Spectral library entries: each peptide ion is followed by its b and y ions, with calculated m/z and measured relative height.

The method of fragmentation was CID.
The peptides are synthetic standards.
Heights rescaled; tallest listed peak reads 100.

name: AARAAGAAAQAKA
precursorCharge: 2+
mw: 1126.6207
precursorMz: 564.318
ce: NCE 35
mz: [910.485, 839.448, 519.794, 640.353, 711.390, 528.799, 420.228, 356.198, 455.746, 289.187, 218.150, 320.680, 441.257, 569.315, 488.283, 498.278, 299.183, 829.453, 417.246, 687.378, 370.220, 493.281, 758.416]
intensity: [100, 75, 38, 26, 25, 22, 20, 13, 13, 12, 8, 7, 6, 6, 5, 5, 4, 4, 3, 3, 2, 2, 1]
annotation: ["b11", "b10", "b12(2+)", "b8", "b9", "y12(2+)", "b10(2+)", "b9(2+)", "b11(2+)", "y3", "y2", "b8(2+)", "b5", "b7", "y5", "b6", "b3", "y10", "y4", "y8", "b4", "y11(2+)", "y9"]

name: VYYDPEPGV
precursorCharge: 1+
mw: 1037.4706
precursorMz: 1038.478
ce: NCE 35
mz: [767.325, 498.256, 541.229, 921.399, 613.283, 776.346, 864.377, 638.282, 939.409, 426.202]
intensity: [100, 26, 14, 14, 11, 11, 6, 3, 3, 2]
annotation: ["b6", "y5", "b4", "b8", "y6", "y7", "b7", "b5", "y8", "b3"]

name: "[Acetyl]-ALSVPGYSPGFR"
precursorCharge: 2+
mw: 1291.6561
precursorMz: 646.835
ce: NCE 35
mz: [880.431, 413.239, 563.294, 730.377, 476.262, 817.409, 440.719, 314.171, 490.253, 590.311, 510.292, 726.357, 783.378]
intensity: [100, 15, 6, 6, 5, 5, 3, 2, 2, 2, 1, 1, 1]
annotation: ["y8", "b4", "y5", "b7", "y4", "b8", "y8(2+)", "b3", "y9(2+)", "y11(2+)", "b5", "y6", "y7"]